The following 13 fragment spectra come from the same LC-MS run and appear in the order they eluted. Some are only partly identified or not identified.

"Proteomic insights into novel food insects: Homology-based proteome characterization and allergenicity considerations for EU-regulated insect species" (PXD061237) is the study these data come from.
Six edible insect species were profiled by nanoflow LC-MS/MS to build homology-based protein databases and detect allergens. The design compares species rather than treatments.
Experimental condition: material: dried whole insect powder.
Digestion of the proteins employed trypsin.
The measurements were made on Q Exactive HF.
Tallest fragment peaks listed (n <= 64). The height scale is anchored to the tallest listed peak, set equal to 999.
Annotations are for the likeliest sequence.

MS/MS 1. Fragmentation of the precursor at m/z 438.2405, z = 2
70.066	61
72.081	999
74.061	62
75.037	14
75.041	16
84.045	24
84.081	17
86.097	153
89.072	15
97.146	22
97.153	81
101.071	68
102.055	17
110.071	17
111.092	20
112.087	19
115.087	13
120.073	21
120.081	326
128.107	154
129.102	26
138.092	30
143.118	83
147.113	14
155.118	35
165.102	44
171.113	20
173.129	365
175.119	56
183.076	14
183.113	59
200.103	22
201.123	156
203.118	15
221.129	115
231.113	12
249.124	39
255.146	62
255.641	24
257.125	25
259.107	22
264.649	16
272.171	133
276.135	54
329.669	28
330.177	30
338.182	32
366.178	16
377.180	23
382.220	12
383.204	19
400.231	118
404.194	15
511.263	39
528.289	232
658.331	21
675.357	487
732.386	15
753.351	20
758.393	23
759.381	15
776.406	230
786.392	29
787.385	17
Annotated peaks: 175.12 (y1), 272.17 (y2), 400.23 (y3), 528.29 (y4), 264.65 (y4^2), 675.36 (y5), 338.18 (y5^2), 776.41 (y6), 201.12 (b2), 255.15 (y2-NH3), 382.22 (y3-H2O), 383.20 (y3-NH3), 511.26 (y4-NH3), 658.33 (y5-NH3), 329.67 (y5-NH3^2), 758.39 (y6-H2O), 759.38 (y6-NH3), 183.11 (b2-H2O), 173.13 (a2), 221.13 (internal TF-CO), 231.11 (internal TF-H2O), 249.12 (internal TF), 257.13 (internal QQ), 276.14 (internal FQ), 377.18 (internal TFQ), 404.19 (internal FQQ), 70.07 (imm(P)), 72.08 (imm(V)), 74.06 (imm(T)), 84.05 (imm(Q-NH3)), 101.07 (imm(Q)), 112.09 (imm(R-NH3)), 120.08 (imm(F))
Candidate peptides: {"VTFQQPR": "strong, 95%"}
Mass error: +0.4 ppm; Cleavages seen: 6 of 6; Neutral mass: 874.466 Da; Order not shown by the fragments: none

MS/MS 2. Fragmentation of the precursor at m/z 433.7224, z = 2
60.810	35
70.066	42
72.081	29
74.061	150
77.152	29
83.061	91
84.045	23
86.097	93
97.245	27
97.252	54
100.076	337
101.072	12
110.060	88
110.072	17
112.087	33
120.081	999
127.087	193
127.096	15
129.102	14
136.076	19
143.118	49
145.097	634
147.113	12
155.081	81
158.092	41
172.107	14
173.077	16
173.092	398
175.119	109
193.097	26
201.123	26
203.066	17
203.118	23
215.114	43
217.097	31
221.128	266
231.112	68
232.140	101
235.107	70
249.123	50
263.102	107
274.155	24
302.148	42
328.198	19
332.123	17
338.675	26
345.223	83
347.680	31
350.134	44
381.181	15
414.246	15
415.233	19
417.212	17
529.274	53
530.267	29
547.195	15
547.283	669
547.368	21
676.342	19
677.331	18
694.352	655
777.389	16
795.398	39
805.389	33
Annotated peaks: 175.12 (y1), 232.14 (y2), 345.22 (y3), 547.28 (y5), 694.35 (y6), 347.68 (y6^2), 795.40 (y7), 173.09 (b2), 158.09 (y1-NH3), 215.11 (y2-NH3), 328.20 (y3-NH3), 414.25 (y4-H2O), 415.23 (y4-NH3), 529.27 (y5-H2O), 676.34 (y6-H2O), 677.33 (y6-NH3), 338.68 (y6-H2O^2), 777.39 (y7-H2O), 155.08 (b2-H2O), 302.15 (b3-H2O), 145.10 (a2), 201.12 (internal SL), 203.07 (internal DS), 221.13 (internal TF-CO), 231.11 (internal TF-H2O), 235.11 (internal FD-CO), 249.12 (internal TF), 263.10 (internal FD), 332.12 (internal FDS-H2O), 350.13 (internal FDS), 74.06 (imm(T)), 86.10 (imm(L/I)), 112.09 (imm(R-NH3)), 120.08 (imm(F))
Candidate peptides: {"ATFDSLGR": "strong, 95%"}
Mass error: +1.0 ppm; Cleavages seen: 6 of 7; Neutral mass: 865.430 Da; Order not shown by the fragments: D4-S5

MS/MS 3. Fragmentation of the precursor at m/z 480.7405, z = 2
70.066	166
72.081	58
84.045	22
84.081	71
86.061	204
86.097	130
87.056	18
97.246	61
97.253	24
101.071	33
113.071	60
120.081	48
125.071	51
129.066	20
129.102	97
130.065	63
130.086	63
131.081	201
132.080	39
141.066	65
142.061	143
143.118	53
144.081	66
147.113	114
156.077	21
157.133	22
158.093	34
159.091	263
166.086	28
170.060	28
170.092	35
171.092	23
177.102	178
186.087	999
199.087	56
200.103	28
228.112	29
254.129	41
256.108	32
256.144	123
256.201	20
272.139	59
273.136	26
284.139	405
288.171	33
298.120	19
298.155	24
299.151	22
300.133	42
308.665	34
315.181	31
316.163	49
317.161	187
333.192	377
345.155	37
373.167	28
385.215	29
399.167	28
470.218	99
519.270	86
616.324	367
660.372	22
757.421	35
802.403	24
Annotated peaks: no ion series assigned
Candidate peptides: unassigned
Neutral mass: 959.466 Da

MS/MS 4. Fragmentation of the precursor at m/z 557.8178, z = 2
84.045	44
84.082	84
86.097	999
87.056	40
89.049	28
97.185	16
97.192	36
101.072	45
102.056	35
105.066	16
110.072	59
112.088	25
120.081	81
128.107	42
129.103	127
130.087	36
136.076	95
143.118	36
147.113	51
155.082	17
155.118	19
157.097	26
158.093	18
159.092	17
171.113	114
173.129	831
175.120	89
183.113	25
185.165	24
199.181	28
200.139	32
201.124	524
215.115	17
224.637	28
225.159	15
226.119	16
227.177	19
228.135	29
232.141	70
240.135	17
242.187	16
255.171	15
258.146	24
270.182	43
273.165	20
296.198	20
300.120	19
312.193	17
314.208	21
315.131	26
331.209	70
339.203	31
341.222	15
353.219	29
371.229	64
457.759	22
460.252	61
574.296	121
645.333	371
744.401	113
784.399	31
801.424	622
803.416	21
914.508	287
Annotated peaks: 175.12 (y1), 232.14 (y2), 460.25 (y4), 574.30 (y5), 801.42 (y7), 914.51 (y8), 457.76 (y8^2), 201.12 (b2), 314.21 (b3), 158.09 (y1-NH3), 215.12 (y2-NH3), 784.40 (y7-NH3), 183.11 (b2-H2O), 296.20 (b3-H2O), 173.13 (a2), 199.18 (internal II-CO), 200.14 (internal LN-CO), 227.18 (internal II), 228.14 (internal LN), 341.22 (internal ILN), 86.10 (imm(L/I)), 87.06 (imm(N)), 112.09 (imm(R-NH3))
Candidate peptides: {"SIILNNIDGR": "moderate, 80%"}
Neutral mass: 1113.621 Da

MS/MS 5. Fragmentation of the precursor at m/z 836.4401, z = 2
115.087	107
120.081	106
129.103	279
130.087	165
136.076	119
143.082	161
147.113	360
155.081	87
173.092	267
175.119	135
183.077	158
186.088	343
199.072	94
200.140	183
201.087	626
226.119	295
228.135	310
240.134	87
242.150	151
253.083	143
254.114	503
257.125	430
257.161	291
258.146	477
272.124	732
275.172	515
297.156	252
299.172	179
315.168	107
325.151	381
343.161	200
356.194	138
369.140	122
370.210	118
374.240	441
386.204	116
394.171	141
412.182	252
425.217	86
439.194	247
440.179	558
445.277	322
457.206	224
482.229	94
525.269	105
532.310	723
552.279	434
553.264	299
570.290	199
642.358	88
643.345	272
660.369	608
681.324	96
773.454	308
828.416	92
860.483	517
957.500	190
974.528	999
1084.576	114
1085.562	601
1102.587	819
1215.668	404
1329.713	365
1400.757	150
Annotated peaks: no ion series assigned
Candidate peptides: not identified
Neutral mass: 1670.866 Da

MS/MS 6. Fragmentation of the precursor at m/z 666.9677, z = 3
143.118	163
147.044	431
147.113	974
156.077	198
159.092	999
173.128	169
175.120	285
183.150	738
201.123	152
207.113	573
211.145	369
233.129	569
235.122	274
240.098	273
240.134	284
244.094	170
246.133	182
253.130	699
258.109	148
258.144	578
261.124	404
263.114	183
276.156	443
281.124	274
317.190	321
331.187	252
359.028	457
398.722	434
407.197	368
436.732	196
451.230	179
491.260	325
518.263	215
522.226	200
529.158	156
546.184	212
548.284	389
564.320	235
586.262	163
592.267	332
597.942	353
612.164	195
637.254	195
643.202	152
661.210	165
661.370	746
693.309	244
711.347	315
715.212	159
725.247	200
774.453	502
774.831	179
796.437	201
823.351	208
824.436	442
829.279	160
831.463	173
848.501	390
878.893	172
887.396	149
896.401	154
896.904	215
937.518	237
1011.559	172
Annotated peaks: no ion series assigned
Candidate peptides: not identified
Neutral mass: 1997.881 Da

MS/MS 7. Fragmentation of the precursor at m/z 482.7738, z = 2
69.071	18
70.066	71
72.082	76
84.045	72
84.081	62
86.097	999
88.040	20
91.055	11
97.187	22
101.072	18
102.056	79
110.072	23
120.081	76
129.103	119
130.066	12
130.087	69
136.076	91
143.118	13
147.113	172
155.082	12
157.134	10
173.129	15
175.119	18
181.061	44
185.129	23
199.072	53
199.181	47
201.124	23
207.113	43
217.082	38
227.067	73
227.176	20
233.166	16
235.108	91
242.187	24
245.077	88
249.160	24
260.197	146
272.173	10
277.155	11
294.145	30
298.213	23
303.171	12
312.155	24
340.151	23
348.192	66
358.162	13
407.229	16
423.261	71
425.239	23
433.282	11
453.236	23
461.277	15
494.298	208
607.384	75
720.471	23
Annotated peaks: 147.11 (y1), 260.20 (y2), 423.26 (y3), 494.30 (y4), 607.38 (y5), 720.47 (y6), 245.08 (b2), 358.16 (b3), 129.10 (y1-H2O), 130.09 (y1-NH3), 242.19 (y2-H2O), 227.07 (b2-H2O), 340.15 (b3-H2O), 453.24 (b4-H2O), 102.06 (a1), 217.08 (a2), 157.13 (internal IA-CO), 185.13 (internal IA), 199.18 (internal LI-CO), 207.11 (internal AY-CO), 227.18 (internal LI), 235.11 (internal AY), 249.16 (internal YL-CO), 277.16 (internal YL), 298.21 (internal LIA), 348.19 (internal IAY), 461.28 (internal LIAY), 84.05 (imm(E-H2O)), 84.08 (imm(K-NH3)), 86.10 (imm(L/I)), 88.04 (imm(D)), 136.08 (imm(Y))
Candidate peptides: {"EDLIAYLK": "very strong, 98%"}
Mass error: +5.5 ppm; Cleavages seen: 6 of 7; Neutral mass: 963.533 Da; Order not shown by the fragments: E1-D2

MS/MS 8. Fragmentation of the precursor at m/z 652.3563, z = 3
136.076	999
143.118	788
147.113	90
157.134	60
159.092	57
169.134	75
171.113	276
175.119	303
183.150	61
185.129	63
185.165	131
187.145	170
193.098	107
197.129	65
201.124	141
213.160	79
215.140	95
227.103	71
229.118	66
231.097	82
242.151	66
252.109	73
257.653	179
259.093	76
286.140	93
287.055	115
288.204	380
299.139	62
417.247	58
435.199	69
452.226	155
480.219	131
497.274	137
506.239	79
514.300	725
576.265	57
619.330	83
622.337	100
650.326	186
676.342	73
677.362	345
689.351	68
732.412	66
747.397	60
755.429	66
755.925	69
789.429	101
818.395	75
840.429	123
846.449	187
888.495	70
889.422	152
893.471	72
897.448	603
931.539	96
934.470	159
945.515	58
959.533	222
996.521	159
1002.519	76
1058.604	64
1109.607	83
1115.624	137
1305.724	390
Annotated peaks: no ion series assigned
Candidate peptides: no peptide assigned
Neutral mass: 1954.047 Da

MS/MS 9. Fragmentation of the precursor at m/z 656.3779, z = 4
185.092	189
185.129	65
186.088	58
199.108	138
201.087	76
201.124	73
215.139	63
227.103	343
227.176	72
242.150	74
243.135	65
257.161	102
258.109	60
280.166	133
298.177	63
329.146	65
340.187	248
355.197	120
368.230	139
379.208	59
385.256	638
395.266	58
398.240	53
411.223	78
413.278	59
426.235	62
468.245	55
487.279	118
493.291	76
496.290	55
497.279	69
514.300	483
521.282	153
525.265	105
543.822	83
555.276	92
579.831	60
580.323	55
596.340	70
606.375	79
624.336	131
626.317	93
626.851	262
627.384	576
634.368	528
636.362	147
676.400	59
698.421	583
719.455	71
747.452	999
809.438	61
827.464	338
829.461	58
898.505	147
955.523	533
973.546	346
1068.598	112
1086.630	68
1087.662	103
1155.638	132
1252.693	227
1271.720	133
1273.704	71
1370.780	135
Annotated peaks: no ion series assigned
Candidate peptides: no peptide assigned
Neutral mass: 2621.482 Da

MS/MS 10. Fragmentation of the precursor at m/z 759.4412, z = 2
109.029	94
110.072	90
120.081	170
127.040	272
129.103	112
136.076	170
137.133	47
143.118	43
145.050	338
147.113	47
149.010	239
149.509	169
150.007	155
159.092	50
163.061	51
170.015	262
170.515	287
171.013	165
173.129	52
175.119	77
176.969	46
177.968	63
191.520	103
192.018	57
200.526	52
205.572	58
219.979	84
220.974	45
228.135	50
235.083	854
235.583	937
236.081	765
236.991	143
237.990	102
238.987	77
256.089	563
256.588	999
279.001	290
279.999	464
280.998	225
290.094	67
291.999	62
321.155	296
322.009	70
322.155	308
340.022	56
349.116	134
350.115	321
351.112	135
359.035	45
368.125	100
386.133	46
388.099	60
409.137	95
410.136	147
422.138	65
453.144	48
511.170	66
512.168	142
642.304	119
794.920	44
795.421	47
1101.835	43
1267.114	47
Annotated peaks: no ion series assigned
Candidate peptides: unknown
Neutral mass: 1516.868 Da

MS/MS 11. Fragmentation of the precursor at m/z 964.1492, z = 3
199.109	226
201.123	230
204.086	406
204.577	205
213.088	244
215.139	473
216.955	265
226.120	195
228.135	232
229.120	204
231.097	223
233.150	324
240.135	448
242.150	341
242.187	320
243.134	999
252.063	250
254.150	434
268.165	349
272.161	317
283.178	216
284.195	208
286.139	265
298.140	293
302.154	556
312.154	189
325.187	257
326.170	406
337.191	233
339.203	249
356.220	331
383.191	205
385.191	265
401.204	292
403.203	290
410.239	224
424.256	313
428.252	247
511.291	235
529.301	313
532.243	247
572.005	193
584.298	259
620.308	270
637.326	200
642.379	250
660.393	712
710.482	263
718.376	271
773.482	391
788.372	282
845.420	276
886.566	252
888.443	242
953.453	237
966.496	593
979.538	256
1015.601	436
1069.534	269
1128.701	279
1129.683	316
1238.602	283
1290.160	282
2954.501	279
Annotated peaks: no ion series assigned
Candidate peptides: unknown
Neutral mass: 2889.426 Da

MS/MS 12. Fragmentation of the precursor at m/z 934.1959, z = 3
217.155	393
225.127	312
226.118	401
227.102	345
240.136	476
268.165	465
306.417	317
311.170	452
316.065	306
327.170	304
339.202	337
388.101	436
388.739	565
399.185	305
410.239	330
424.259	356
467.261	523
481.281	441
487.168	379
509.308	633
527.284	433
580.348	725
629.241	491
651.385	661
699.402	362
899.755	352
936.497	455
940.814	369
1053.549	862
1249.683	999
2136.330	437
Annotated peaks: no ion series assigned
Candidate peptides: unknown
Neutral mass: 2799.566 Da

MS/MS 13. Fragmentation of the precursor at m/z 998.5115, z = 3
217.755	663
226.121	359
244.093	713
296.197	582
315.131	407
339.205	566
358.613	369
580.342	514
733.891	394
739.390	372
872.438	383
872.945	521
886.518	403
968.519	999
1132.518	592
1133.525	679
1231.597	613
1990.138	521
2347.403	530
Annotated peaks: no ion series assigned
Candidate peptides: no reliable match
Neutral mass: 2992.513 Da